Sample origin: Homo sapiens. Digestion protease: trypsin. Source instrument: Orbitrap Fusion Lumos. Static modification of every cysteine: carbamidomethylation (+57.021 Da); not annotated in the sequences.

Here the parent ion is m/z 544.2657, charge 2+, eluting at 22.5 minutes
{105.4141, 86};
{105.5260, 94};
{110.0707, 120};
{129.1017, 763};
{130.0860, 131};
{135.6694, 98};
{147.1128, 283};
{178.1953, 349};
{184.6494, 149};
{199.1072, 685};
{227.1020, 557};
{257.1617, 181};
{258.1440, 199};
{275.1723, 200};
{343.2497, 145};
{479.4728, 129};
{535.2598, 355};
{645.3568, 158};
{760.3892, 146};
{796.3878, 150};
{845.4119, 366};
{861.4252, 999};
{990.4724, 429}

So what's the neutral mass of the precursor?
Neutral mass = 2 × (m/z − 1.00728) = 1086.517 Da.

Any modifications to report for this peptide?
Negative.

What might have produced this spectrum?
1. PETDEQLQK | near certain

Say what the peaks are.
mz,ion
861.43,y7
129.10,y1-H2O
199.11,a2
227.10,b2
990.47,y8
535.26,p-H2O^2
147.11,y1
275.17,y2
258.14,y2-NH3
257.16,y2-H2O
645.36,y5
760.39,y6
130.09,y1-NH3